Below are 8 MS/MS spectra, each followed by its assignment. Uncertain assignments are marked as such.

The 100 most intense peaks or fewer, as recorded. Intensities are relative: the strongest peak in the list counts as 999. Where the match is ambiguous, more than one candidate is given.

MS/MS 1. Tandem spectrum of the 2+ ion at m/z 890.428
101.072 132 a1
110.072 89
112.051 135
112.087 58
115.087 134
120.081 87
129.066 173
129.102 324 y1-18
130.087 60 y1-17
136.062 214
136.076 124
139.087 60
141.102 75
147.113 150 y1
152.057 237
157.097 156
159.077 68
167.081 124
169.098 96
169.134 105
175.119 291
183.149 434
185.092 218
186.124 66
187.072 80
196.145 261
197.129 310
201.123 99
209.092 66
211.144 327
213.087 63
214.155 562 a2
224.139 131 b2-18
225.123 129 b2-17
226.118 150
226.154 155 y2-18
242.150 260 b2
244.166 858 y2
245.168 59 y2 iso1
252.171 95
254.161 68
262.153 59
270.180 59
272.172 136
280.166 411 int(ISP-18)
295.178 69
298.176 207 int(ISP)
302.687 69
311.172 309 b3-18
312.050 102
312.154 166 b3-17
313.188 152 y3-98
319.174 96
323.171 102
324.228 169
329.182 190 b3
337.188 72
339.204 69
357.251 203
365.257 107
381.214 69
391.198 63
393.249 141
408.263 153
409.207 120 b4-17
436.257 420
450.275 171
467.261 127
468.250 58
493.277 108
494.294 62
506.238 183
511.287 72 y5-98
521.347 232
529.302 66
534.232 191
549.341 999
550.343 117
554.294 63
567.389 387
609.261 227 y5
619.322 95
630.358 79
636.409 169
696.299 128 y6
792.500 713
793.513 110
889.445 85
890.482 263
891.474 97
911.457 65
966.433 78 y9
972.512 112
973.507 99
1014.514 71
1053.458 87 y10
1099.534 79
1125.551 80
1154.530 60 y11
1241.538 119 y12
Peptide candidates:
1. QISPLSTSGNVSPTS[Phospho]PK - very likely
2. QISPLSTSGNVS[Phospho]PTSPK - long shot
Mods: phosphorylation on S15; Calculated mass: 1778.8452 Da; Cleavages seen: 10 of 16

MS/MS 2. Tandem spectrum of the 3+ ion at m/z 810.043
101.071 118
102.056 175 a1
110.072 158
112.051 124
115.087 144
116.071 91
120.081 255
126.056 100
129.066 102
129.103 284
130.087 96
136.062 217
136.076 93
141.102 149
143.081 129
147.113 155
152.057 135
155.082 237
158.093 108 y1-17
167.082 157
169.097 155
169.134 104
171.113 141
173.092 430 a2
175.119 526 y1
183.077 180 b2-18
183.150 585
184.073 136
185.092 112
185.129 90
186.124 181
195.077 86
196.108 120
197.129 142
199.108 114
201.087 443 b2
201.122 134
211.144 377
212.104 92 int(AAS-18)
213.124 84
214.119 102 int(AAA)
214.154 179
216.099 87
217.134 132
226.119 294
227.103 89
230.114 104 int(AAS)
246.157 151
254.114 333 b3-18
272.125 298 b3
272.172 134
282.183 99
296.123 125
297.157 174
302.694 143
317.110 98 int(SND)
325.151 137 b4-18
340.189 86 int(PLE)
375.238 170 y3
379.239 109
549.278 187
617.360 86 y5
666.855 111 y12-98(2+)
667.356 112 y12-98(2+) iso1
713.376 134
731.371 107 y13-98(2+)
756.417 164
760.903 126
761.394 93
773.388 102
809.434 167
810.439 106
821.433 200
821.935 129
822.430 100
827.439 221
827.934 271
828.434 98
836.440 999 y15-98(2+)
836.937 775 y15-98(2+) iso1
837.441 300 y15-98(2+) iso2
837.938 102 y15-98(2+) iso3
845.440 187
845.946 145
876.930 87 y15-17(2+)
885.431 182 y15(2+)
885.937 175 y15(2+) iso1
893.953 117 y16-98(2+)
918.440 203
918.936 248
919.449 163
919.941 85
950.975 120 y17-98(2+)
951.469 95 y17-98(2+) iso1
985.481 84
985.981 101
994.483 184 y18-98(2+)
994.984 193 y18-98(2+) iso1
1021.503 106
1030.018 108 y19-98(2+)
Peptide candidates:
1. EAAASNDPLETNSTRSS[Phospho]LESLR - long shot
2. EAAASNDPLETNSTRS[Phospho]SLESLR - long shot
3. EAAASNDPLETNS[Phospho]TRSSLESLR - long shot
4. EAAASNDPLET[Phospho]NSTRSSLESLR - long shot

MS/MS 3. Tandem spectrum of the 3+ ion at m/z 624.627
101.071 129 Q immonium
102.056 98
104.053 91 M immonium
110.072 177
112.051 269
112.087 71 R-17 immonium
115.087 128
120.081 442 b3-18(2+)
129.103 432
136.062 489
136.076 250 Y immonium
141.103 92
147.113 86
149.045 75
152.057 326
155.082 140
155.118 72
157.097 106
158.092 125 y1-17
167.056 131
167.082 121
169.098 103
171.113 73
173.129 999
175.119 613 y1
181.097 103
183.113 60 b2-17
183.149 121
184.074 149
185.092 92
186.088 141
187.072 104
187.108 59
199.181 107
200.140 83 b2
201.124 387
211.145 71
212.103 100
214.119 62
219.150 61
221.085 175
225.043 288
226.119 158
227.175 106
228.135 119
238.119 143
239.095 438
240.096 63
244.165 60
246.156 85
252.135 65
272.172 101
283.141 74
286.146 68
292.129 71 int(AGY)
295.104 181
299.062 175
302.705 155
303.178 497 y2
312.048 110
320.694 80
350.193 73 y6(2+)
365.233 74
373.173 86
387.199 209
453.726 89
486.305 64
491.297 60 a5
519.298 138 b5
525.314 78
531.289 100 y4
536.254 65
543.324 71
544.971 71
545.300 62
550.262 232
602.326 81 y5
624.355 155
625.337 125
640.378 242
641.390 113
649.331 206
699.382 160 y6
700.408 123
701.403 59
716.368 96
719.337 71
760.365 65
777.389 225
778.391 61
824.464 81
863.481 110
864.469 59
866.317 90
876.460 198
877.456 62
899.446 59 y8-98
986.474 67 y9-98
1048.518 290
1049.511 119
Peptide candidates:
1. KAGYVPTASMS[Phospho]PALDQR - likely
2. KAGYVPTAS[Phospho]MSPALDQR - long shot

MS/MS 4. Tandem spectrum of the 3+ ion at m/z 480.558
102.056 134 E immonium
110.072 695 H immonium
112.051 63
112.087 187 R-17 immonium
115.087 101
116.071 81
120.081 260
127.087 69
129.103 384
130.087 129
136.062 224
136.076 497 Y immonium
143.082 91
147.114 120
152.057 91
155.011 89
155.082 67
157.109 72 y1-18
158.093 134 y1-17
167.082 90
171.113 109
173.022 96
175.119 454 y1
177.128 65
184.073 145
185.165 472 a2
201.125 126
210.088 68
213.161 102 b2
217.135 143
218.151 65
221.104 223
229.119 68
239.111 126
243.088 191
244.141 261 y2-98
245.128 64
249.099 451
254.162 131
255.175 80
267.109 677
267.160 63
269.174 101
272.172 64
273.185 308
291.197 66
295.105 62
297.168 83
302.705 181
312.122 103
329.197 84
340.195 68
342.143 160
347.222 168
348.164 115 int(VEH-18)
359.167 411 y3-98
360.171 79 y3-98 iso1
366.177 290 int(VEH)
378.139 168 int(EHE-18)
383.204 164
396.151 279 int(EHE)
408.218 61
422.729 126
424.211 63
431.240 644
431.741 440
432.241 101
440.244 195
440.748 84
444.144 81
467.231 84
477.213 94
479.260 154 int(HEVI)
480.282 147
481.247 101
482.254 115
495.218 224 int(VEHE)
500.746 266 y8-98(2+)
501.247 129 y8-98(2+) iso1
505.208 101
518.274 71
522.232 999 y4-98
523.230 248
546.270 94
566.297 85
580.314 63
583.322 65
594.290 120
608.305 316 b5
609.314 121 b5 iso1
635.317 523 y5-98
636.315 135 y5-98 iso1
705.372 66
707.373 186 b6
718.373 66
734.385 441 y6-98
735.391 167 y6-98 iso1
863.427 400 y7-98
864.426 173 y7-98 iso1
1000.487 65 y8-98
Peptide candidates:
1. IVEHEVIYDS[Phospho]R - near certain
Mods: phosphorylation on S10; Calculated mass: 1438.6494 Da; Cleavages seen: 4 of 10

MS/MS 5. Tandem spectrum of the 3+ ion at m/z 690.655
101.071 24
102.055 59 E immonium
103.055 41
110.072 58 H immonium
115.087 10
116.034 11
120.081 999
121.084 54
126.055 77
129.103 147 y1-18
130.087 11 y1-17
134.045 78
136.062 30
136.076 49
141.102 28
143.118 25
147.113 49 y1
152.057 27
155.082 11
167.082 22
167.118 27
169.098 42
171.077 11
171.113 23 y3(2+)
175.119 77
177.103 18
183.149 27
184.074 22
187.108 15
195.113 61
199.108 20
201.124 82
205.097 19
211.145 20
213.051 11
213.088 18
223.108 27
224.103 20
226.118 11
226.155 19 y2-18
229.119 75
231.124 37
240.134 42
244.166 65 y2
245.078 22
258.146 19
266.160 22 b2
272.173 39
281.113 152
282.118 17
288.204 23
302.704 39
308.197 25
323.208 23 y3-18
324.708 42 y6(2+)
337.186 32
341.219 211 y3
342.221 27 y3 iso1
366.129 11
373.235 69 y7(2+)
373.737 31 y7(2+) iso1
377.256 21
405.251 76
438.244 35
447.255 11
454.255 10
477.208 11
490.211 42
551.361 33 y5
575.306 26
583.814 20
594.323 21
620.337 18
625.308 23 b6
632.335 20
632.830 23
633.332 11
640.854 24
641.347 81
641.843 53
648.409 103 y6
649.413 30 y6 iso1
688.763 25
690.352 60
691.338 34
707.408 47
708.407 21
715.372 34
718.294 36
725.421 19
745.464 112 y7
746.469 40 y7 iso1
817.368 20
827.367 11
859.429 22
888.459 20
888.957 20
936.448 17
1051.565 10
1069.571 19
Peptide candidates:
1. KHNTGSTSSDET[Phospho]PPPLPPK - likely
2. KHNTGSTSS[Phospho]DETPPPLPPK - long shot
3. KHNTGSTS[Phospho]SDETPPPLPPK - long shot
4. KHNTGST[Phospho]SSDETPPPLPPK - long shot

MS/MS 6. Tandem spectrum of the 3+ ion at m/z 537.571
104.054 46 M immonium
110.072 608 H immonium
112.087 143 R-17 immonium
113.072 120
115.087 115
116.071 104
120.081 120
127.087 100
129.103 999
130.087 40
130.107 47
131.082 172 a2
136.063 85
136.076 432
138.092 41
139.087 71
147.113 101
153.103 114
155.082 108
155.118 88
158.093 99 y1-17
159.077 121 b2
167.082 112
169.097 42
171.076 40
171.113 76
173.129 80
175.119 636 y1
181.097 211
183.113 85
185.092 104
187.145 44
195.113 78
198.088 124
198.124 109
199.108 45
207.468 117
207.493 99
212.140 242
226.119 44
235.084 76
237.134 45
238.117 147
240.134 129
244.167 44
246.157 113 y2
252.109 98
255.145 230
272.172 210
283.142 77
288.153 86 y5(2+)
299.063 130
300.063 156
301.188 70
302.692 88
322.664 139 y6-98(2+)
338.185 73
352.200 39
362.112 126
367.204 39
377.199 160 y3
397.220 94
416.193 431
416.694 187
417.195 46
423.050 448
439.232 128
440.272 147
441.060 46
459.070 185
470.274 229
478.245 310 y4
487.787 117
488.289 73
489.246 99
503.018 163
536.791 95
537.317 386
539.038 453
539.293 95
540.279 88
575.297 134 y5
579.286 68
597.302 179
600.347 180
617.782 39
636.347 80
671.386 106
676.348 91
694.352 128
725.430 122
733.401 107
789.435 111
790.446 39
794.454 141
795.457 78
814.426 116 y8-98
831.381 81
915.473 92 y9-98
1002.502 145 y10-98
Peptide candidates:
1. ASTNHSTGLS[Phospho]PTMAR - near certain
Mods: phosphorylation on S10; Calculated mass: 1609.6920 Da; Cleavages seen: 6 of 14

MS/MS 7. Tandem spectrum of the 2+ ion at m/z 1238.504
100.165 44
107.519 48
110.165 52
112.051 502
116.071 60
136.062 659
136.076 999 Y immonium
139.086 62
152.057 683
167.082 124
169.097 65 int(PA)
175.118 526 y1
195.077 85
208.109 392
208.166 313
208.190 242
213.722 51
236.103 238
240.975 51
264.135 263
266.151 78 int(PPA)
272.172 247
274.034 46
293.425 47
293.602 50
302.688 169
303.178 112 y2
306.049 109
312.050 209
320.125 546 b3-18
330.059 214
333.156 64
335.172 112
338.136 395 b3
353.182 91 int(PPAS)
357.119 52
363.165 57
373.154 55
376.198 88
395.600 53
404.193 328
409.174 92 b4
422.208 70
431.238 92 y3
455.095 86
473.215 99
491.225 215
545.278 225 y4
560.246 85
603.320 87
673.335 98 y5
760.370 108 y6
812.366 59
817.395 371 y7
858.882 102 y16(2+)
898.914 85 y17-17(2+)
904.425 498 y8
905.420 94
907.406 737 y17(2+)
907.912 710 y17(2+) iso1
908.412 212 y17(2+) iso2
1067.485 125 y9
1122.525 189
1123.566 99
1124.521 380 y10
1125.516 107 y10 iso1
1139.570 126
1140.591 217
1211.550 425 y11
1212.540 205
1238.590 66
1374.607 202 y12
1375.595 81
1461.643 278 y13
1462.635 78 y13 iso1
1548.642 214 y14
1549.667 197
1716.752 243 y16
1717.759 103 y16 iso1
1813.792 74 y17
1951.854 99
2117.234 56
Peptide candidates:
1. SSYASS[Phospho]PPASSYSGYSGSQNQQR - likely
2. SSYAS[Phospho]SPPASSYSGYSGSQNQQR - long shot

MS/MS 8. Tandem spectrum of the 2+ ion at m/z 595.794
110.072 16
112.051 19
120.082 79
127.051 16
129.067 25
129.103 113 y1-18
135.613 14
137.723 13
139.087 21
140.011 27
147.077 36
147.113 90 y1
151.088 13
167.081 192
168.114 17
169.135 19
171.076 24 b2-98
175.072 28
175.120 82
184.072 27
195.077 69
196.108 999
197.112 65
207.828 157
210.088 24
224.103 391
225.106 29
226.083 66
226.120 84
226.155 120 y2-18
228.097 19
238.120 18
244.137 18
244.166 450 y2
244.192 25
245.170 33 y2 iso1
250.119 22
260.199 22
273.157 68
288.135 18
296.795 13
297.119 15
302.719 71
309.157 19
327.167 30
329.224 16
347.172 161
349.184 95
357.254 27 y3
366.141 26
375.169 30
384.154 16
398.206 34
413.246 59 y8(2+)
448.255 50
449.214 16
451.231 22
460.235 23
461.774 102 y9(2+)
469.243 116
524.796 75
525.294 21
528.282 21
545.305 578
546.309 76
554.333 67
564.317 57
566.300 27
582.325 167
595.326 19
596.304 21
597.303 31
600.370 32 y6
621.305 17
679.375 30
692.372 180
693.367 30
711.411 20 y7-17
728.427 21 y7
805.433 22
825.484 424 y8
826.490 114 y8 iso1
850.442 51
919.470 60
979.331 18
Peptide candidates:
1. TS[Phospho]PPQTAALPK - likely
2. T[Phospho]SPPQTAALPK - long shot

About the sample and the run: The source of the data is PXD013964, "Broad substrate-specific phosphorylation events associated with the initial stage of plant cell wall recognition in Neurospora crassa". Species: Neurospora crassa. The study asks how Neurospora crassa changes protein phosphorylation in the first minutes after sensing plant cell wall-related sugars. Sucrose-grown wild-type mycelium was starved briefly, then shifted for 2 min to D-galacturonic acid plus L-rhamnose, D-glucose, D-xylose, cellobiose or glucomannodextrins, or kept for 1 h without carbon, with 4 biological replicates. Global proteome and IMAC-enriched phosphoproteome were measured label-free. The proteins underwent trypsin digestion. The instrument in this experiment was Q Exactive.